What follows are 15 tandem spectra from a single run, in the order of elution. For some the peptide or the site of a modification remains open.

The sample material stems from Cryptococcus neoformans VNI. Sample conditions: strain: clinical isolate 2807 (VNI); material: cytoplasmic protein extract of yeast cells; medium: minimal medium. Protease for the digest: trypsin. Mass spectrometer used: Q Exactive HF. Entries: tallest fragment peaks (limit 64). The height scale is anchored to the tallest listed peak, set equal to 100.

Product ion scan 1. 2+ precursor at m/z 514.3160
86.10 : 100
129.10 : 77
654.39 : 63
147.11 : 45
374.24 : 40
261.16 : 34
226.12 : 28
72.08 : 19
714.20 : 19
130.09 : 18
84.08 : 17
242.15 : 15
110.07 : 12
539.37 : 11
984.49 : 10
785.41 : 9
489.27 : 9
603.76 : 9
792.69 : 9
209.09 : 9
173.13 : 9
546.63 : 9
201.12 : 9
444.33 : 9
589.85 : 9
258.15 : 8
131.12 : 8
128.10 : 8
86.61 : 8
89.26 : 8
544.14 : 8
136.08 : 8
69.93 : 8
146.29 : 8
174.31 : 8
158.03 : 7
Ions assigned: 147.11 y1 | 261.16 y2 | 374.24 y3 | 489.27 y4 | 539.37 b5 | 654.39 b6 | 129.10 y1-H2O | 130.09 y1-NH3 | 72.08 imm V | 84.08 imm K-NH3 | 86.10 imm L/I
Potential peptides:
1. RVIAVDINK - 80%

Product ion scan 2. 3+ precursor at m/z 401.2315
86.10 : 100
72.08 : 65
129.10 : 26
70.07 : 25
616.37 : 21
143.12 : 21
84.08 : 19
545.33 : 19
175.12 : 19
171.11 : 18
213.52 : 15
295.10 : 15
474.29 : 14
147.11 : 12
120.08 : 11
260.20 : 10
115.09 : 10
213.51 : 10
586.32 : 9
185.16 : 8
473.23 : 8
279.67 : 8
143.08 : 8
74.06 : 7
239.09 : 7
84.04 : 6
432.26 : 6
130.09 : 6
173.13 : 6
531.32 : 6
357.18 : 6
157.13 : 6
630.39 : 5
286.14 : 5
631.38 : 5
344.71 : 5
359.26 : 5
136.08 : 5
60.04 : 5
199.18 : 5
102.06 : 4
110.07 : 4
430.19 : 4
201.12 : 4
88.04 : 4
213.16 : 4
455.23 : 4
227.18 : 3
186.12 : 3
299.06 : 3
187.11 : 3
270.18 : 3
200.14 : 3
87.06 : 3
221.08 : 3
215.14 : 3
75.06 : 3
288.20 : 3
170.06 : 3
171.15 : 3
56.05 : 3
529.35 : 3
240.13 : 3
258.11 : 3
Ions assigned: none
Potential peptides: none found

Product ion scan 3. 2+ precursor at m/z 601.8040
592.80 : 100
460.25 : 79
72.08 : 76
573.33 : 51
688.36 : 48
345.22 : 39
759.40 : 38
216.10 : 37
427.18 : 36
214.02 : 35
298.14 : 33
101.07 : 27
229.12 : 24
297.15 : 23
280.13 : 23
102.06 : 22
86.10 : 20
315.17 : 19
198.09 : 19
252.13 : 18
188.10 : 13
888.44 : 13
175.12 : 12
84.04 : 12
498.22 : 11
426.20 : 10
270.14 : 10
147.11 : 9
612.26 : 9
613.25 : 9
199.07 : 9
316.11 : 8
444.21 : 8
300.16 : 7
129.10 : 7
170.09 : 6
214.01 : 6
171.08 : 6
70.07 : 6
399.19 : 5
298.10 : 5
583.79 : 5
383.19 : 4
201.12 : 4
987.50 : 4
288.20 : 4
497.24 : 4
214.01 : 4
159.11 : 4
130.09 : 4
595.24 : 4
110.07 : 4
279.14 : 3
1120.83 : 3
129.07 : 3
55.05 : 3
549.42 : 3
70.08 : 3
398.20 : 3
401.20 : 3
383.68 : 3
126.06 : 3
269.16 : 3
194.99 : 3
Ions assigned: none
Potential peptides: unknown

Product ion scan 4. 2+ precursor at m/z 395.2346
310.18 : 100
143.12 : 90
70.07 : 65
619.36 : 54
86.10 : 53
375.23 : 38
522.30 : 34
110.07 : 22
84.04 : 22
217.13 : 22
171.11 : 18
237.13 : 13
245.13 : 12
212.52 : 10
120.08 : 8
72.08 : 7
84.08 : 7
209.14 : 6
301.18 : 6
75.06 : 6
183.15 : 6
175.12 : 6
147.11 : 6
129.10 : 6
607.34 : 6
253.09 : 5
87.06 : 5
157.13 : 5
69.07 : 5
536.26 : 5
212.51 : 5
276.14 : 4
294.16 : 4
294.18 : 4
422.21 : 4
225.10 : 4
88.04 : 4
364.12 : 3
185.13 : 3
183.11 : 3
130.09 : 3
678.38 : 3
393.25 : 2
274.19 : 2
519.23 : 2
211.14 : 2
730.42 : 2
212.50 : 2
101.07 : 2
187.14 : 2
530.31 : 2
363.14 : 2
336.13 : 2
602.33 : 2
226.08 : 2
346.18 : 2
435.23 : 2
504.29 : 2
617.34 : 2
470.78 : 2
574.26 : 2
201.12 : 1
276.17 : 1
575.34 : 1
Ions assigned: 175.12 y1 | 274.19 y2 | 375.23 y3 | 522.30 y4 | 619.36 y5 | 310.18 y5++ | 171.11 b2 | 504.29 y4-H2O | 602.33 y5-NH3 | 301.18 y5-H2O++ | 143.12 a2 | 183.11 int. TV-H2O | 183.15 int. IP-CO | 201.12 int. TV | 211.14 int. IP | 217.13 int. PF-CO | 245.13 int. PF | 346.18 int. PFT | 70.07 imm P | 72.08 imm V | 86.10 imm L/I | 120.08 imm F
Potential peptides:
1. GIPFTVR - 80%

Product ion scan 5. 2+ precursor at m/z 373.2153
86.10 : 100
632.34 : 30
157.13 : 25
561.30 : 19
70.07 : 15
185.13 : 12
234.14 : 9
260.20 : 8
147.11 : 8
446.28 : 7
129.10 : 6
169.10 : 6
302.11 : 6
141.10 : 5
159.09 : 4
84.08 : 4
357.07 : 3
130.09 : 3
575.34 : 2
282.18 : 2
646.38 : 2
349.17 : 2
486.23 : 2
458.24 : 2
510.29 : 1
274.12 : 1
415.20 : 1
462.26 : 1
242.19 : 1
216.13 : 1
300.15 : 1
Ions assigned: none
Potential peptides: unassigned

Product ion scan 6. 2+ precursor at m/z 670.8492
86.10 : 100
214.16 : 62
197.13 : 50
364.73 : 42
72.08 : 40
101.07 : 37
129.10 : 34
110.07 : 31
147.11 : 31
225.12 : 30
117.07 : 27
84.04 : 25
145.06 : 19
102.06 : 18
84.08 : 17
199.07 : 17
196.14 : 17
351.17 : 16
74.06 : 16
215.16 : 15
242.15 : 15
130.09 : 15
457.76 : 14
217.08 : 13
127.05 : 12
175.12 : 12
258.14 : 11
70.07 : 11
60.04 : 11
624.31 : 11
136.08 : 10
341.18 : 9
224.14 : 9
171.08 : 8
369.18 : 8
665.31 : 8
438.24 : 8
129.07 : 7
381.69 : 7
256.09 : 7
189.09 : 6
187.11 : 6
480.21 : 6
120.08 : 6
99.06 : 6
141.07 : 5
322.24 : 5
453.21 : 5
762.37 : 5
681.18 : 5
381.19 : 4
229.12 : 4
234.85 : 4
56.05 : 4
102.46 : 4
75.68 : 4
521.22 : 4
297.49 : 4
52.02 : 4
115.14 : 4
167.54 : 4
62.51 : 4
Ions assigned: none
Potential peptides: no confident match

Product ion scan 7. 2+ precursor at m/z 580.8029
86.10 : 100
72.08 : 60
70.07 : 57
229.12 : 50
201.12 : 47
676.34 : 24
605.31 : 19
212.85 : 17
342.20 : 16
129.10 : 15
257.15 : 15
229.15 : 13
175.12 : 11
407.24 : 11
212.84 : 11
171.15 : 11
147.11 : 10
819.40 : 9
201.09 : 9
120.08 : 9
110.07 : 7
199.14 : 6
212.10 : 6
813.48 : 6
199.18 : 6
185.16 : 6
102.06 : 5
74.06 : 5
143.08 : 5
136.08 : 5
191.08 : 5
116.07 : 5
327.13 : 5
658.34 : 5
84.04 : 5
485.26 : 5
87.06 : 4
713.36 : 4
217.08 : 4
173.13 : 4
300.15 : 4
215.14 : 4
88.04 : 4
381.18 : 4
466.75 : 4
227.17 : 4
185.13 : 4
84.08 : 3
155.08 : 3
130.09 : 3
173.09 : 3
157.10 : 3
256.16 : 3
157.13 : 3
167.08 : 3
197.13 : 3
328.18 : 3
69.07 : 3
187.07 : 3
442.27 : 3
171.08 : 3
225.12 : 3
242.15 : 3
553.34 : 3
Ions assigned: none
Potential peptides: not identified

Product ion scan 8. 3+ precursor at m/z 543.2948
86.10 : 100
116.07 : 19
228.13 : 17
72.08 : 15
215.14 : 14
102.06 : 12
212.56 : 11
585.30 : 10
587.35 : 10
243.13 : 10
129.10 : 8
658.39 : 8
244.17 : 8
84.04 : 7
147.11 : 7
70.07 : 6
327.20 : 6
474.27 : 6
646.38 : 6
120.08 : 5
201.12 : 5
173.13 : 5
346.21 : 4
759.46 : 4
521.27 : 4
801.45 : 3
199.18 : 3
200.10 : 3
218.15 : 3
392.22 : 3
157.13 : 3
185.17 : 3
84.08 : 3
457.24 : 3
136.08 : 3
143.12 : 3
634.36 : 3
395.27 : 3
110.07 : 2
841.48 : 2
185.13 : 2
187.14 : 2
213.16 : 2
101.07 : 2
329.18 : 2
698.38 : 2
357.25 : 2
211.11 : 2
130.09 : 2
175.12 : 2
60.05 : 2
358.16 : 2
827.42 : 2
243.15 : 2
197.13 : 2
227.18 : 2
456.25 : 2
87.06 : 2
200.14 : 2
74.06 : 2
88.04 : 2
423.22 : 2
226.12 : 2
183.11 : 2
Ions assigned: none
Potential peptides: unidentified

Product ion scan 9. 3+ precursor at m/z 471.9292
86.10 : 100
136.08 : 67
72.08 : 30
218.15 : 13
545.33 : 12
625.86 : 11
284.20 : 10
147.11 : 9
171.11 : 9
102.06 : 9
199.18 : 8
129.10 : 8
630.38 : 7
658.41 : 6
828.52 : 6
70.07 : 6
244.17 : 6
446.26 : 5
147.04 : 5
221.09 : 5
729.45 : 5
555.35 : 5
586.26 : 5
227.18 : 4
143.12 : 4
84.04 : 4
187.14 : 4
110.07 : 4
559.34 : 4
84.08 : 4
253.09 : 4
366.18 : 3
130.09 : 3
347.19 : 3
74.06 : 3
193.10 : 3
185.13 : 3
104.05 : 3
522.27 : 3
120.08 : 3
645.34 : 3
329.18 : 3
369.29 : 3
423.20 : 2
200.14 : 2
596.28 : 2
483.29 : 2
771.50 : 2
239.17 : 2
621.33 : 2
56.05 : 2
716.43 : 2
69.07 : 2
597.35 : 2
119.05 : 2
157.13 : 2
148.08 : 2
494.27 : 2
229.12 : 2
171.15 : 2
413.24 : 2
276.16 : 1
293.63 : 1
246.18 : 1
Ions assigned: none
Potential peptides: unidentified

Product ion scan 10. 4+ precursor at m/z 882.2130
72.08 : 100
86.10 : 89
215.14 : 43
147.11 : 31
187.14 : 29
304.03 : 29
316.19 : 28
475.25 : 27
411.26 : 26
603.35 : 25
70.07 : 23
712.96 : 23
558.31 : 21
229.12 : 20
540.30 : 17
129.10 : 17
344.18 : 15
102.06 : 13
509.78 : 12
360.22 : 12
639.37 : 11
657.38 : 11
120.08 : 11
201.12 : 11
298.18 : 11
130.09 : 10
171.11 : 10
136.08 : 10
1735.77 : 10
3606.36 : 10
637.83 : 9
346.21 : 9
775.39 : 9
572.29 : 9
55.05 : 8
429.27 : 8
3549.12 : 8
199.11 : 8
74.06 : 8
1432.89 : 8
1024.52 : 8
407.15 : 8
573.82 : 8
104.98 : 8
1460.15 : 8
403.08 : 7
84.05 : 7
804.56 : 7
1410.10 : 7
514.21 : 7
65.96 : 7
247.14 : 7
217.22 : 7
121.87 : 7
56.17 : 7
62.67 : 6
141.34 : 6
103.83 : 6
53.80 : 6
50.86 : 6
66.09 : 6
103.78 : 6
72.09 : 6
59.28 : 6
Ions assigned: none
Potential peptides: none found

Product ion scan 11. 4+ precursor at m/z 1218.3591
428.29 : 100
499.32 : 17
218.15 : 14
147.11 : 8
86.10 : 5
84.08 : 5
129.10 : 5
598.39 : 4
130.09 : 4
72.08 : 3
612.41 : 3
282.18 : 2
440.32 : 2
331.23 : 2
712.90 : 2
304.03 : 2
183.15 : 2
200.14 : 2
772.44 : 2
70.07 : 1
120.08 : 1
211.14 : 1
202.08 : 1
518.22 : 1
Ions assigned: none
Potential peptides: no peptide assigned

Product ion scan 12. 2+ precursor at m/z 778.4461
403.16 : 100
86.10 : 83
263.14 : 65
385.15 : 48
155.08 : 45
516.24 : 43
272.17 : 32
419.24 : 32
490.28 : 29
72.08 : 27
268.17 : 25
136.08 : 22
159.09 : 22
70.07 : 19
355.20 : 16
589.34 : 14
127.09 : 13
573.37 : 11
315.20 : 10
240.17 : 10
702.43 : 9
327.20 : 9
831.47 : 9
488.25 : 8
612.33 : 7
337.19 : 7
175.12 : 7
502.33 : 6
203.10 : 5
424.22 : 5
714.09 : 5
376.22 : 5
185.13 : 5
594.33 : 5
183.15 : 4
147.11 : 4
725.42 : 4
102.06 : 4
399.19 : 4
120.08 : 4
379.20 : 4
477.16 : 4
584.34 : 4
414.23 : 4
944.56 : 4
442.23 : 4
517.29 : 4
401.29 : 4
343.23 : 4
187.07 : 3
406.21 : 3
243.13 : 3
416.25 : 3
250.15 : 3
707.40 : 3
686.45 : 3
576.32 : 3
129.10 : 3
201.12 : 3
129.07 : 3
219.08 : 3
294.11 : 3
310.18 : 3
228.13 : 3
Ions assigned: none
Potential peptides: no peptide assigned

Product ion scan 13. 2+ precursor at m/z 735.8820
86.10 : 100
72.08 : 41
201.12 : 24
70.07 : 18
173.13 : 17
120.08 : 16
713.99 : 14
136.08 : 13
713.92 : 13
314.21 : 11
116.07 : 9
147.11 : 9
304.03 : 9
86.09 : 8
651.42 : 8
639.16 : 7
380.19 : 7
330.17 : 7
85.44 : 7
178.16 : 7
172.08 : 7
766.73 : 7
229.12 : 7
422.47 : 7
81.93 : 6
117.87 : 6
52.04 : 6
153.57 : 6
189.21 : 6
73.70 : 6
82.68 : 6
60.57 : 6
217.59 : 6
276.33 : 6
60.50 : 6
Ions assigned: none
Potential peptides: unidentified

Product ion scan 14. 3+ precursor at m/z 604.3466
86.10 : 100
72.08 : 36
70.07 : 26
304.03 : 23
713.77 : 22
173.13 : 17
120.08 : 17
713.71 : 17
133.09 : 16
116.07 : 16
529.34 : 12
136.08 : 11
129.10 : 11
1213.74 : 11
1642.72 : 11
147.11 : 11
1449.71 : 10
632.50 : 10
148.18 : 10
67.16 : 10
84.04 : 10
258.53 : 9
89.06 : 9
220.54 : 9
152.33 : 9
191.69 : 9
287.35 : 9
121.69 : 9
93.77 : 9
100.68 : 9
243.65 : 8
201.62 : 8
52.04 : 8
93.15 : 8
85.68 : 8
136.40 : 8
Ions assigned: none
Potential peptides: none found

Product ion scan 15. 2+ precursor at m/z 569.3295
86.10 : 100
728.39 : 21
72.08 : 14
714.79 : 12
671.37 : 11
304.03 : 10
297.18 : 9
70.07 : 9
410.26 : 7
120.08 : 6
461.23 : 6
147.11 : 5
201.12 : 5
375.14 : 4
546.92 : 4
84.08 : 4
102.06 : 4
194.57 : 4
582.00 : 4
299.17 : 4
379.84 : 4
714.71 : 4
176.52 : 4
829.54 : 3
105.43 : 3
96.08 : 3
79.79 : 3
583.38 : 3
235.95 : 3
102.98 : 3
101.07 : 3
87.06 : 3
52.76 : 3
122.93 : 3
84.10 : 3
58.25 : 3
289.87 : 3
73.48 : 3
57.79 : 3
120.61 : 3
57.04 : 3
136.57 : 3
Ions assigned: none
Potential peptides: unknown